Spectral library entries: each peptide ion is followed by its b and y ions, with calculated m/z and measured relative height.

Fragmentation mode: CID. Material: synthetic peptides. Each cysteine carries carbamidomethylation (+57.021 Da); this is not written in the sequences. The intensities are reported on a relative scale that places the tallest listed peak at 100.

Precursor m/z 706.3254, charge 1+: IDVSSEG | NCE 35
229.118	2	b2
292.114	2	y3
328.187	4	b3
379.146	14	y4
415.219	15	b4
478.214	13	y5
502.251	20	b5
593.241	3	y6
631.293	100	b6

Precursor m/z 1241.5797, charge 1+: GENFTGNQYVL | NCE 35
636.335	1	y5
693.357	4	y6
720.295	4	b7
794.404	11	y7
848.353	16	b8
941.473	8	y8
1011.417	37	b9
1055.516	11	y9
1110.485	100	b10

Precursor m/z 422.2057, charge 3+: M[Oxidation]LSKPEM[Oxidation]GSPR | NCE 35
261.127	11	b2
272.172	4	y2
395.182	54	y7++
416.225	46	y4
459.229	11	y8++
502.745	100	y9++
559.287	14	y10++
789.356	4	y7

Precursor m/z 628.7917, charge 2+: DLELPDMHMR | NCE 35
229.118	12	b2
306.159	2	y2
358.161	30	b3
393.673	6	y6++
443.218	5	y3
450.215	14	y7++
471.245	11	b4
514.736	10	y8++
571.278	9	y9++
574.259	5	y4
689.286	3	y5
786.339	100	y6
814.365	1	b7
899.423	18	y7
951.424	2	b8
1028.465	6	y8
1082.464	1	b9

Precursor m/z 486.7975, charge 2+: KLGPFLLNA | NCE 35
204.098	38	y2
242.186	12	b2
299.208	8	b3
317.182	24	y3
328.710	1	b6++
385.252	13	b7++
396.261	3	b4
430.266	13	y4
442.274	63	b8++
543.329	18	b5
577.334	2	y5
656.413	65	b6
674.387	10	y6
731.409	22	y7
769.497	100	b7
844.493	1	y8
883.540	9	b8

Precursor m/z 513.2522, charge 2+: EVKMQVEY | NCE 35
182.081	100	y1
229.118	15	b2
311.124	38	y2
357.213	4	b3
399.197	6	y6++
410.192	29	y3
422.715	21	b7++
448.731	4	y7++
488.254	4	b4
538.251	4	y4
616.312	13	b5
669.291	10	y5
715.381	25	b6
797.386	27	y6
844.423	50	b7

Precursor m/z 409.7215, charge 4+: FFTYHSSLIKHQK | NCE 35
206.619	3	y3++
295.144	9	b2
348.661	3	b5++
359.877	4	y9+++
392.177	1	b6++
396.192	3	b3
414.231	1	y10+++
427.266	2	y7++
435.693	3	b7++
447.914	100	y11+++
470.782	7	y8++
497.258	69	b12+++
539.312	12	y9++
540.325	3	y4
620.844	5	y10++
671.367	3	y11++
681.354	2	b11++

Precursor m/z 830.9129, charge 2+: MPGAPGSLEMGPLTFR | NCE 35
286.122	3	b3
322.187	2	y2
357.159	10	b4
423.235	2	y3
575.800	13	y10++
598.265	2	b7
633.372	8	y5
652.837	70	y12++
688.356	5	y13++
690.393	26	y6
711.349	3	b8
716.866	4	y14++
765.393	33	y15++
821.434	45	y7
840.392	2	b9
950.476	18	y8
971.432	7	b10
1028.454	3	b11
1063.560	9	y9
1150.593	8	y10
1207.614	8	y11
1238.591	1	b13
1304.667	100	y12
1339.638	2	b14
1375.704	2	y13
1432.725	6	y14
1486.707	2	b15

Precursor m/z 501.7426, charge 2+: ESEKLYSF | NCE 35
166.086	29	y1
217.082	1	b2
253.118	100	y2
329.184	29	y5++
393.705	2	y6++
416.182	37	y3
474.219	11	b4
529.266	26	y4
587.304	2	b5
657.361	23	y5
750.367	7	b6
786.403	7	y6
837.399	6	b7

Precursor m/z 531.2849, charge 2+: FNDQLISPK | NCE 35
244.166	11	y2
262.119	14	b2
331.198	100	y3
377.146	6	b3
444.282	15	y4
505.204	4	b4
557.366	10	y5
618.288	9	b5
685.424	9	y6
731.372	38	b6
800.451	46	y7
818.404	6	b7
914.494	6	y8
915.457	3	b8